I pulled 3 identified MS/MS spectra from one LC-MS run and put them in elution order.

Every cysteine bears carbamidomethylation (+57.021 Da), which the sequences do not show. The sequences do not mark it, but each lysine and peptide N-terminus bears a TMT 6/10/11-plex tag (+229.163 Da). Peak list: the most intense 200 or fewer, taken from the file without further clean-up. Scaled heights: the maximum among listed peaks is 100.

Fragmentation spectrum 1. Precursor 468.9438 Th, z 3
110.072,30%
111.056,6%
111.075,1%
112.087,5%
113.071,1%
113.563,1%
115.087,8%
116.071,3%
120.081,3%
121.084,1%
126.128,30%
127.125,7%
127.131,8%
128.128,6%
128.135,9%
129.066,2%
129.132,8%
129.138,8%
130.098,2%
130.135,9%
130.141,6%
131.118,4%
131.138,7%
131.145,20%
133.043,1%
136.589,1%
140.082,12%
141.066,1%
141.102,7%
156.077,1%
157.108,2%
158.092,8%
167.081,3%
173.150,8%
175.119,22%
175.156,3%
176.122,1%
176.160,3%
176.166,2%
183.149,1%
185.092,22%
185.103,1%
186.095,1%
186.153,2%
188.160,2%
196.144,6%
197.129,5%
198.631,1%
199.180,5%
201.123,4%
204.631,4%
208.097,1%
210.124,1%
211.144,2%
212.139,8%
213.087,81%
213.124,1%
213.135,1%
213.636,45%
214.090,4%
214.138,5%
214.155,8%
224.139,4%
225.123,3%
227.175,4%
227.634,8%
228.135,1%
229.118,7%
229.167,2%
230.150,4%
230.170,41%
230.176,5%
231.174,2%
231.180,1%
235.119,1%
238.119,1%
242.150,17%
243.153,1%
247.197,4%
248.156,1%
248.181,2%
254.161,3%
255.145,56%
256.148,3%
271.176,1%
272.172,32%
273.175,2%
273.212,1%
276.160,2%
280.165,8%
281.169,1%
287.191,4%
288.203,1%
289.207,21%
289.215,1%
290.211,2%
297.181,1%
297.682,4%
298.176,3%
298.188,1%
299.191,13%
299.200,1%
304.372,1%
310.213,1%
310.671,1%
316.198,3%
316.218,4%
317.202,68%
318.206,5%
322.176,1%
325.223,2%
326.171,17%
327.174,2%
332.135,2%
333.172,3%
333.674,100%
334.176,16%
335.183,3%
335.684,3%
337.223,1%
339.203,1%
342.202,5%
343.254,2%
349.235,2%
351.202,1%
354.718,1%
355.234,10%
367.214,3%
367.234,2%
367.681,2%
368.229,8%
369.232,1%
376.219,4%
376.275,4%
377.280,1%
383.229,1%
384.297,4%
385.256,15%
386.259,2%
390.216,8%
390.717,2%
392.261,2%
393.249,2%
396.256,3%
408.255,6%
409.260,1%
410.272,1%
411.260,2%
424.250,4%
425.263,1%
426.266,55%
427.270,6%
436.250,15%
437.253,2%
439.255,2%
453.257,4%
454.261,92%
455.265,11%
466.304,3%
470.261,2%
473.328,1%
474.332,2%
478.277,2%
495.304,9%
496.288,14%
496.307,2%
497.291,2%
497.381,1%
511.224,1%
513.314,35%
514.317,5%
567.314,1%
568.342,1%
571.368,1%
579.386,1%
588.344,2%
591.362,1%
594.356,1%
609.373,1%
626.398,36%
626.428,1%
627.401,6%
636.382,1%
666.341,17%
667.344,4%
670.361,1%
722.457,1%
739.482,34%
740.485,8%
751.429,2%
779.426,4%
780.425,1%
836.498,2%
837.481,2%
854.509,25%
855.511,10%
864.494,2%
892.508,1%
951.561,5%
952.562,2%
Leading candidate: SHPDLLQLPR
Chance of being right: 0.99
Lower-ranked matches: none
Explained peaks:
- 110.072: imm. H
- 111.075: imm. H isotope
- 112.087: imm. R-NH3
- 126.128: tag reporter
- 127.125: tag reporter
- 127.131: tag reporter
- 128.128: tag reporter
- 128.135: tag reporter
- 129.132: tag reporter
- 129.138: tag reporter
- 130.135: tag reporter
- 130.141: tag reporter
- 131.138: tag reporter
- 131.145: tag reporter
- 136.589: y2++
- 157.108: y1-H2O
- 158.092: y1-NH3
- 175.119: y1
- 176.122: y1 isotope
- 183.149: int. LP-CO
- 185.092: int. PD-CO
- 186.095: int. PD-CO isotope
- 199.180: int. LL-CO
- 201.123: int. DL-CO
- 211.144: int. LP
- 213.087: int. PD
- 214.155: int. LQ-CO
- 227.175: int. LL
- 227.634: b2++
- 228.135: b2++ isotope
- 229.118: int. DL
- 230.170: cleaved tag
- 231.174: cleaved tag isotope
- 235.119: int. HP
- 242.150: int. LQ
- 243.153: int. LQ isotope
- 254.161: y2-H2O
- 255.145: y2-NH3
- 256.148: y2-NH3 isotope
- 272.172: y2
- 273.175: y2 isotope
- 276.160: b3++
- 289.207: a1
- 290.211: a1 isotope
- 317.202: b1
- 318.206: b1 isotope
- 326.171: int. PDL
- 327.174: int. PDL isotope
- 333.674: b4++
- 334.176: b4++ isotope
- 339.203: int. QLP
- 342.202: int. DLL
- 355.234: int. LLQ
- 368.229: y3-NH3
- 369.232: y3-NH3 isotope
- 385.256: y3
- 386.259: y3 isotope
- 390.216: b5++
- 390.717: b5++ isotope
- 426.266: a2
- 427.270: a2 isotope
- 436.250: b2-H2O
- 437.253: b2-H2O isotope
- 439.255: int. PDLL
- 454.261: b2
- 455.265: b2 isotope
- 470.261: int. DLLQ
- 495.304: y4-H2O
- 496.288: y4-NH3
- 496.307: y4-H2O isotope
- 497.291: y4-NH3 isotope
- 513.314: y4
- 514.317: y4 isotope
- 567.314: int. PDLLQ
- 609.373: y5-NH3
- 626.398: y5
- 627.401: y5 isotope
- 666.341: b4
- 667.344: b4 isotope
- 722.457: y6-NH3
- 739.482: y6
- 740.485: y6 isotope
- 751.429: a5
- 779.426: b5
- 780.425: b5 isotope
- 836.498: y7-H2O
- 837.481: y7-NH3
- 854.509: y7
- 855.511: y7 isotope
- 892.508: b6
- 951.561: y8
- 952.562: y8 isotope

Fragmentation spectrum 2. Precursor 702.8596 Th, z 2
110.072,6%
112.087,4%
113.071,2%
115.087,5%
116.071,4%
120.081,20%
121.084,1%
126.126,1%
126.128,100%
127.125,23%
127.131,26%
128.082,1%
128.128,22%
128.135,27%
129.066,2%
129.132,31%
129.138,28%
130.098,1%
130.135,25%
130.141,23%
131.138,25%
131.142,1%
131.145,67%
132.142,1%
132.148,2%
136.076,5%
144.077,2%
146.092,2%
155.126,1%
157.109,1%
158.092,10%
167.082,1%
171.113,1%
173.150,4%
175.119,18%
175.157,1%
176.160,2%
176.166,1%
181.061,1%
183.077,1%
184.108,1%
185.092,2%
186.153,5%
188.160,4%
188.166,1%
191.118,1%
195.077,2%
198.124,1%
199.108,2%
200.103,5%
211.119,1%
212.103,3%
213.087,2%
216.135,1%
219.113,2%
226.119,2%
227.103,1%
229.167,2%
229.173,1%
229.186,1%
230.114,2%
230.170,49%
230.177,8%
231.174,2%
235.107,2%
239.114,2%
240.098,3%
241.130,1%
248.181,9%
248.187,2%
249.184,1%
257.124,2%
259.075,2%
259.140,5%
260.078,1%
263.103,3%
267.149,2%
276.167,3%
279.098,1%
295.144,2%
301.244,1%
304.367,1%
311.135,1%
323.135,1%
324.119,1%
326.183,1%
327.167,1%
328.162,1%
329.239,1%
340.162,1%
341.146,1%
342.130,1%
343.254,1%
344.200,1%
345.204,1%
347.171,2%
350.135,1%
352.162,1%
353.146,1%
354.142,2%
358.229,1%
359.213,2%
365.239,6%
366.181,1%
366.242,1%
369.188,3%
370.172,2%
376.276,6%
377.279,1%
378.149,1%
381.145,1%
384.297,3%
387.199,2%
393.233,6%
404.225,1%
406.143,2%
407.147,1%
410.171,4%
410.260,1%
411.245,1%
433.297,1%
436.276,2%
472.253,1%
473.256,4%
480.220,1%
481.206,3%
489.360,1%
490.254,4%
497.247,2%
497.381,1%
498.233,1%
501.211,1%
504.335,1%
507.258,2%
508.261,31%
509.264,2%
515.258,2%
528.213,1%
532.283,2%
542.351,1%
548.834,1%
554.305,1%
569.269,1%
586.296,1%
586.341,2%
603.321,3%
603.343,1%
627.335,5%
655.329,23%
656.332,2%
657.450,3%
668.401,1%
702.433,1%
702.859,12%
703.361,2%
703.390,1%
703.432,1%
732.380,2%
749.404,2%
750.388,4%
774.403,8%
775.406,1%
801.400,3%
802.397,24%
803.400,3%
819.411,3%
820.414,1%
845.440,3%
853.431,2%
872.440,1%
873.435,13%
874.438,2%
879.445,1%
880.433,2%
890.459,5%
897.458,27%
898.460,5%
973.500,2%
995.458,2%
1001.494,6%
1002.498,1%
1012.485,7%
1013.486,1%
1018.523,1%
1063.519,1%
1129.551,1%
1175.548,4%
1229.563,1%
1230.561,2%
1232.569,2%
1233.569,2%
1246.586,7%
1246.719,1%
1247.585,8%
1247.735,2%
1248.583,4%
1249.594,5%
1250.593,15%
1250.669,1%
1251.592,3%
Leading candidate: YDFFAQQTR
Chance of being right: 0.99
Lower-ranked matches: none
Explained peaks:
- 112.087: imm. R-NH3
- 120.081: imm. F
- 121.084: imm. F isotope
- 126.126: tag reporter
- 126.128: tag reporter
- 127.125: tag reporter
- 127.131: tag reporter
- 128.128: tag reporter
- 128.135: tag reporter
- 129.132: tag reporter
- 129.138: tag reporter
- 130.135: tag reporter
- 130.141: tag reporter
- 131.138: tag reporter
- 131.142: tag reporter
- 131.145: tag reporter
- 132.142: tag reporter isotope
- 132.148: tag reporter isotope
- 136.076: imm. Y
- 157.109: y1-H2O
- 158.092: y1-NH3
- 175.119: y1
- 191.118: int. FA-CO
- 200.103: int. AQ
- 212.103: int. QT-H2O
- 219.113: int. FA
- 230.114: int. QT
- 230.170: cleaved tag
- 231.174: cleaved tag isotope
- 235.107: int. DF-CO
- 257.124: int. QQ
- 259.140: y2-NH3
- 263.103: int. DF
- 267.149: int. FF-CO
- 276.167: y2
- 295.144: int. FF
- 328.162: int. AQQ
- 347.171: int. FAQ
- 365.239: a1
- 366.181: int. FFA
- 366.242: a1 isotope
- 387.199: y3-NH3
- 393.233: b1
- 404.225: y3
- 410.171: int. DFF
- 481.206: int. DFFA
- 490.254: b2-H2O
- 498.233: y8-NH3++
- 508.261: b2
- 509.264: b2 isotope
- 515.258: y4-NH3
- 532.283: y4
- 586.296: y5-NH3
- 603.321: y5
- 627.335: a3
- 655.329: b3
- 656.332: b3 isotope
- 702.859: p++
- 703.361: p++ isotope
- 732.380: y6-H2O
- 750.388: y6
- 774.403: a4
- 775.406: a4 isotope
- 802.397: b4
- 803.400: b4 isotope
- 845.440: a5
- 873.435: b5
- 874.438: b5 isotope
- 879.445: y7-H2O
- 880.433: y7-NH3
- 897.458: y7
- 898.460: y7 isotope
- 973.500: a6
- 995.458: y8-NH3
- 1001.494: b6
- 1002.498: b6 isotope
- 1012.485: y8
- 1013.486: y8 isotope
- 1129.551: b7

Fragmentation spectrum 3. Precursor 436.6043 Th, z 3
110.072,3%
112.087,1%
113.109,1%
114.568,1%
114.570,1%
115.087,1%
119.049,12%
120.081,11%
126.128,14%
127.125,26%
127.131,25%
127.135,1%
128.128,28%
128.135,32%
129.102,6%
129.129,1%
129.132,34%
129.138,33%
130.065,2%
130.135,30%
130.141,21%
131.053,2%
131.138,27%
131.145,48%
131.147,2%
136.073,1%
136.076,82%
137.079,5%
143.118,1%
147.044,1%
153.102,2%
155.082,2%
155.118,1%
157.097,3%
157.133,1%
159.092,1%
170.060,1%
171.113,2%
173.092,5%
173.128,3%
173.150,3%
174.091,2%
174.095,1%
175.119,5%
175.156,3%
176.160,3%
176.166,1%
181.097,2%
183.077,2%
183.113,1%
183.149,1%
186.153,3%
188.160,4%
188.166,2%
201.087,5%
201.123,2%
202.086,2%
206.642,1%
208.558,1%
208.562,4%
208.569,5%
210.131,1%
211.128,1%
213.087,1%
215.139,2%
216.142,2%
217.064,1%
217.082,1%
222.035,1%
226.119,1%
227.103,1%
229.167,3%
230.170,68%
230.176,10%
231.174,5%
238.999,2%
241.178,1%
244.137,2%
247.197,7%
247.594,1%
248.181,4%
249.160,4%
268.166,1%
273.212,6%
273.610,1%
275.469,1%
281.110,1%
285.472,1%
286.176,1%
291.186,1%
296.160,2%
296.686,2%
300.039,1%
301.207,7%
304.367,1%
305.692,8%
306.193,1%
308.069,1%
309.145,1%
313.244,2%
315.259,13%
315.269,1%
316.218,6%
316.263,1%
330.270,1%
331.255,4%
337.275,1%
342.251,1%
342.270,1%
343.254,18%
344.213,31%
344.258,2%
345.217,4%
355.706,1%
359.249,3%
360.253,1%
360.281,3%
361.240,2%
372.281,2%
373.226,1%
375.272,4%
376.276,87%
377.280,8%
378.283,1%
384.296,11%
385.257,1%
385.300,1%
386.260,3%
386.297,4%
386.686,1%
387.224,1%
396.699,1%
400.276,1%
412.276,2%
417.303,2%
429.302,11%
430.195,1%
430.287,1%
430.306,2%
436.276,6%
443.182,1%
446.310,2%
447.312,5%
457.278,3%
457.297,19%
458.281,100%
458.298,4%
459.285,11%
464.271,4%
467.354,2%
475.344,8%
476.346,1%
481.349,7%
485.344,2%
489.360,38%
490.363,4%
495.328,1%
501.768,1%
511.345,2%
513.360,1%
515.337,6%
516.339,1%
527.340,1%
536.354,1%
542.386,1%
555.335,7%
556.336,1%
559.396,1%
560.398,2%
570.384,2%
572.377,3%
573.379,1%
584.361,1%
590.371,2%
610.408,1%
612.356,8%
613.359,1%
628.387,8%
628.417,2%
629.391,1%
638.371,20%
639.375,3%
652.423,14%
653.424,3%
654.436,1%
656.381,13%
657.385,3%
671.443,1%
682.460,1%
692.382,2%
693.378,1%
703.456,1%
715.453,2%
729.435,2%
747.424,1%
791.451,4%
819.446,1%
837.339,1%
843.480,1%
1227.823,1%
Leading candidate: LDPTYLK
Chance of being right: 0.98
Lower-ranked matches: none
Explained peaks:
- 126.128: tag reporter
- 127.125: tag reporter
- 127.131: tag reporter
- 127.135: tag reporter
- 128.128: tag reporter
- 128.135: tag reporter
- 129.129: tag reporter
- 129.132: tag reporter
- 129.138: tag reporter
- 130.135: tag reporter
- 130.141: tag reporter
- 131.138: tag reporter
- 131.145: tag reporter
- 131.147: tag reporter
- 136.076: imm. Y
- 137.079: imm. Y isotope
- 213.087: int. DP
- 230.170: cleaved tag
- 231.174: cleaved tag isotope
- 315.259: a1
- 316.263: a1 isotope
- 343.254: b1
- 344.258: b1 isotope
- 359.249: y1-NH3
- 360.253: y1-NH3 isotope
- 376.276: y1
- 377.280: y1 isotope
- 378.283: y1 2nd isotope
- 430.287: a2
- 458.281: b2
- 459.285: b2 isotope
- 489.360: y2
- 490.363: y2 isotope
- 527.340: a3
- 555.335: b3
- 556.336: b3 isotope
- 628.387: a4
- 629.391: a4 isotope
- 638.371: b4-H2O
- 639.375: b4-H2O isotope
- 652.423: y3
- 653.424: y3 isotope
- 656.381: b4
- 657.385: b4 isotope
- 791.451: a5
- 819.446: b5

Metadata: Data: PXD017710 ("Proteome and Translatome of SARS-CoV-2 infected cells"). In terms of species, the sample is from Homo sapiens. Experimental condition: run type: fraction series; material: cells; fraction: 5. The sample was digested using trypsin. Tandem mass spectra were obtained on Q Exactive HF by means of HCD fragmentation.